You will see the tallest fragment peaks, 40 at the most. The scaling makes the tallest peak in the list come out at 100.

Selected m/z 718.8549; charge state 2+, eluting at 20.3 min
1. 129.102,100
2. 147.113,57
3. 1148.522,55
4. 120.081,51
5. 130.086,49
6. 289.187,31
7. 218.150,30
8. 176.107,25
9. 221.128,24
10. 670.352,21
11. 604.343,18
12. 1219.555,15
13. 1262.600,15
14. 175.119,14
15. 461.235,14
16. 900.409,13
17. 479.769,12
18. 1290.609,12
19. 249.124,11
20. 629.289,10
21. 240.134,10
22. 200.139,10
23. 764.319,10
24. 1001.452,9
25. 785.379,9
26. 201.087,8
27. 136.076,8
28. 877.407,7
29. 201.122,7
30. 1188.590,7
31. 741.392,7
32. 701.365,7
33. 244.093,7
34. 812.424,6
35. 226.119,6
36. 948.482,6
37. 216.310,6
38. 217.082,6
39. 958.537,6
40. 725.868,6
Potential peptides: {"FTDDERLVGDAAK": 0.99}
Monoisotopic mass: 1435.6943 Da
Error: +0.6 ppm
From protein: Endoplasmic reticulum chaperone BIP (AA0117_g6657, A0A177D9G3)
Position in protein: 91-103
Fragment assignments: 120.081 (imm(F)), 129.102 (y1-H2O), 130.086 (y1-NH3), 147.113 (y1), 200.139 (y2-H2O), 201.122 (y2-NH3), 217.082 (int(TD)), 218.150 (y2), 221.128 (a2), 244.093 (int(GDA)), 249.124 (b2), 289.187 (y3), 461.235 (y5), 479.769 (y9^2), 764.319 (b6), 877.407 (b7), 958.537 (y9), 1148.522 (b10), 1188.590 (y11), 1219.555 (b11)

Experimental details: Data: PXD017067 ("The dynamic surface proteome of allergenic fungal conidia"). Experimental condition: organism: Alternaria alternata; material: resting conidia. Enzymatic digestion was performed using trypsin. Acquired on Q Exactive.